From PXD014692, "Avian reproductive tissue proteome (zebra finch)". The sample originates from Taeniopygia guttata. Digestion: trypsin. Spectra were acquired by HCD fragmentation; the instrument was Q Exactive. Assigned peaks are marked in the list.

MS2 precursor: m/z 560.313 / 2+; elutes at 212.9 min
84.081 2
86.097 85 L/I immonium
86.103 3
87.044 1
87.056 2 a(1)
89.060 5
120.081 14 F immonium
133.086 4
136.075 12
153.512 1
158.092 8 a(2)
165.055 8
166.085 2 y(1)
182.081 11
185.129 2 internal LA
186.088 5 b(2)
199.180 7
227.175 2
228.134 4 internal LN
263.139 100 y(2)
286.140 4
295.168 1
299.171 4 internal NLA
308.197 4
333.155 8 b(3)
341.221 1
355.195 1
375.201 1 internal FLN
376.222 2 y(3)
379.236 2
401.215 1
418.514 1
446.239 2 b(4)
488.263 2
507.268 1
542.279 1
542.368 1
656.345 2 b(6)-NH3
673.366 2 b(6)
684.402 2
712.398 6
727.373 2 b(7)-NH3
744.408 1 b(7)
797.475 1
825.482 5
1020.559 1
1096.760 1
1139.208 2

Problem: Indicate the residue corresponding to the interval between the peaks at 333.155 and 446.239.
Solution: That is a gap of 113.084, so it matches leucine or isoleucine (L/I) (residue mass 113.084).

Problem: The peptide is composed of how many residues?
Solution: Residues: 10.

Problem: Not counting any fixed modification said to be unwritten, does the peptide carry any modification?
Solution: No reportable modification.

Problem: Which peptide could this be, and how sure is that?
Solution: NAFLNLALPF
Estimated confidence: very strong, 99%

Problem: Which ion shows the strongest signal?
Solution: Ion: y(2). m/z: 263.139. Corresponds to the last 2 residues (PF), charge 1+.

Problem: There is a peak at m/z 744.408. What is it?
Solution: mz=744.408; ion=b(7); description=the first 7 residues (NAFLNLA), charge 1+